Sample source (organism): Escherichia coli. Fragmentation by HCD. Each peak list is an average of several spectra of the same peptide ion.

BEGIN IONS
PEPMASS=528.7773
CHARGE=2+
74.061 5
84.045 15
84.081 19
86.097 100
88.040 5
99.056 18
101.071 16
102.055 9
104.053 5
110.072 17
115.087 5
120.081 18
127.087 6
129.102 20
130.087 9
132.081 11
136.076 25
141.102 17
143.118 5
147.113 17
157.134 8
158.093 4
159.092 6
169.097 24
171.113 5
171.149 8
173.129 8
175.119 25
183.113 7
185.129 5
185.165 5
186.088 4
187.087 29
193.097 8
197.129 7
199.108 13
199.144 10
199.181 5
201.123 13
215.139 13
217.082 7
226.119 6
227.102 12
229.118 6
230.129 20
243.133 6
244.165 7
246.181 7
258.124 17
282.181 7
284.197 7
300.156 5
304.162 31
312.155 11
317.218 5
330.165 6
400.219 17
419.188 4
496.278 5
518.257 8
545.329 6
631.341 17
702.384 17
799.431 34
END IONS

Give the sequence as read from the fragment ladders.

The neutral mass of the precursor (m/z 528.7773, 2+) is 1055.540 Da.

y series read C-terminus first; origin at water plus a proton (19.018):
y1 175.119: +156.101 = R
y2 304.162: +129.043 = E
y3 419.188: +115.026 = D
y4 518.257: +99.069 = V
y5 631.341: +113.084 = L/I
y6 702.384: +71.043 = A
y7 799.431: +97.047 = P
Subtract the last y ion from the whole peptide (MH+): 257.12 = perhaps A + W, or E + Q (order unknown)

Reading, N- to C-terminus: <257.12>PALVDER (unresolved stretches are given as masses). Any L could be I.

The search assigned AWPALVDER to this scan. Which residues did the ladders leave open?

- AW: calculated 257.116, observed 257.12
Whole peptide: calculated 1055.540 Da, measured 1055.540.

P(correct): 99%
Peak assignments: 175.12 is y1 +R; 304.16 is y2 +E; 419.19 is y3 +D; 518.26 is y4 +V; 631.34 is y5 +L; 702.38 is y6 +A; 799.43 is y7 +P; 400.22 is y7^2; 258.12 is b2 +AW; 158.09 is y1-17; 230.13 is a2; 282.18 is int PAL; 284.20 is int ALV; 496.28 is int PALVD; 84.05 is immonium E-18; 86.10 is immonium L/I; 88.04 is immonium D; 102.06 is immonium E; 159.09 is immonium W